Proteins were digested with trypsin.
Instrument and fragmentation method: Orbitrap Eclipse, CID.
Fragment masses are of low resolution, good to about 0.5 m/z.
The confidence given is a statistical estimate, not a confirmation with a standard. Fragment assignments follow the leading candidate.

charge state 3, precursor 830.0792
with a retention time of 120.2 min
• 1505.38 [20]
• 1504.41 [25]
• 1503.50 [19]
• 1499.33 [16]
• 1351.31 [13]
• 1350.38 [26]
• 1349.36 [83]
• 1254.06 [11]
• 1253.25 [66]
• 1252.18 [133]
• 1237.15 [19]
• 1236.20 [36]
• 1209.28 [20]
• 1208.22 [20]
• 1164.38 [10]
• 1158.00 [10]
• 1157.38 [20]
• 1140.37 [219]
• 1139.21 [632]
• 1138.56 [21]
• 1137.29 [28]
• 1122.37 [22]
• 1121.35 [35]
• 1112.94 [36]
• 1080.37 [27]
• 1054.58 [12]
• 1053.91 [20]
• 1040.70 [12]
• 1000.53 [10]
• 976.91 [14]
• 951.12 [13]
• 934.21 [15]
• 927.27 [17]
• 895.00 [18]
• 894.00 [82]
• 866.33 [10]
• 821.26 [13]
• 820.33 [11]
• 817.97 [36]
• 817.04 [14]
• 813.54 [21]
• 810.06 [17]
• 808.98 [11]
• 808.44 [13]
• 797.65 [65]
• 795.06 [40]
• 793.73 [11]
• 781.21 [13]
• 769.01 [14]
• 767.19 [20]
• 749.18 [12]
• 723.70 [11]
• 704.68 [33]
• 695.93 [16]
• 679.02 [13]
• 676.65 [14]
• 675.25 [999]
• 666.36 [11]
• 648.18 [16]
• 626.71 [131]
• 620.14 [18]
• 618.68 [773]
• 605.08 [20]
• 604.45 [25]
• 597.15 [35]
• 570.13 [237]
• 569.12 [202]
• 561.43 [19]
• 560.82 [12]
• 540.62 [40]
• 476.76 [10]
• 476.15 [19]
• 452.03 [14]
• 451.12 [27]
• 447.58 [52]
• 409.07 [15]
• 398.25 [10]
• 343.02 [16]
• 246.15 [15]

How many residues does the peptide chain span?
Peptide length = 21 residues.

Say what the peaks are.
569.12 = b9++, 570.13 = y10++, 597.15 = y5, 618.68 = b10++, 626.71 = y11++, 675.25 = b11++, 704.68 = y13++, 767.19 = a5, 795.06 = b5, 797.65 = y15++, 1080.37 = b8, 1112.94 = b19-H2O++, 1137.29 = b9, 1139.21 = y10, 1140.37 = y10 M+1, 1236.20 = b10, 1237.15 = b10 M+1, 1252.18 = y11, 1253.25 = y11 M+1, 1349.36 = b11, 1350.38 = b11 M+1

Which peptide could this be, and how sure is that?
[TMTpro]-SQGAFVGEGVLPDTNDSTYAR
Est. probability: 99%

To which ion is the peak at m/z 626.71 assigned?
The peak at m/z 626.71 is assigned to y11++, which represents the last 11 residues (LPDTNDSTYAR), charge 2+.